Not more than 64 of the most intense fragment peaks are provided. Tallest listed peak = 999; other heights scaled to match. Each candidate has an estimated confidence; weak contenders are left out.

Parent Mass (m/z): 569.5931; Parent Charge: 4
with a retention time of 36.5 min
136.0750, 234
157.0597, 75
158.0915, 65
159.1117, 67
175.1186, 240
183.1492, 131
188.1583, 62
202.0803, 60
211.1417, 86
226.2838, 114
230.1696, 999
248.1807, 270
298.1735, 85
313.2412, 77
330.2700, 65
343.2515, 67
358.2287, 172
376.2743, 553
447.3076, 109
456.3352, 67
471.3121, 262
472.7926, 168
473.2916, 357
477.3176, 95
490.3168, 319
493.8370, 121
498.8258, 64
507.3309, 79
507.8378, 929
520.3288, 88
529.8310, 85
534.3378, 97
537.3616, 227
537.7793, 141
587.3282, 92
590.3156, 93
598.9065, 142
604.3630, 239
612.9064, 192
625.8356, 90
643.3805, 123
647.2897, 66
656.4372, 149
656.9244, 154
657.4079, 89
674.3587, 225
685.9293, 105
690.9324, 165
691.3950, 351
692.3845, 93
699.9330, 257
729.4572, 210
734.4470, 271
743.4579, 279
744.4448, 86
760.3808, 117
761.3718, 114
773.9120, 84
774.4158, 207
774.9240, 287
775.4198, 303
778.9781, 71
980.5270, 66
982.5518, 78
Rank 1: [TMT6plex]-QLVSK[TMT6plex]PLSSSVSNNK[TMT6plex]
Confidence: very strong
Modified residues: a TMT 6/10/11-plex tag on the N-terminus, a TMT 6/10/11-plex tag on K5 and a TMT 6/10/11-plex tag on K15; Monoisotopic mass: 2274.3516 Da; Share of listed intensity explained: 54%; Cleavages seen: 11 of 14; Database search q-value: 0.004; Protein: YTH domain-containing protein 1 (YTHDC1, Q96MU7); Observed mass: 2274.343 Da; Order taken from the database: V3-S4, P6-L7
Ions assigned: y1 376.2743, y2 490.3168, y3 604.3630, y4 691.3950, b1 358.2287, b2 471.3121, b4 657.4079, b5(2+) 507.8378, b7(2+) 612.9064, b9(2+) 699.9330, b10(2+) 743.4579, y2-NH3 473.2916, y3-NH3 587.3282, y4-NH3 674.3587, b5-H2O(2+) 498.8258, b9-H2O(2+) 690.9324, b10-H2O(2+) 734.4470, int. PL-CO 183.1492, int. SN 202.0803, int. PL 211.1417, int. PLS 298.1735, cleaved tag 230.1696

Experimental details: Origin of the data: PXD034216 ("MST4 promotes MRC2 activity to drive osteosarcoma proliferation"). The sample originates from Homo sapiens. Digested with trypsin. The mass spectrometer used was Orbitrap Fusion, with HCD as the fragmentation method.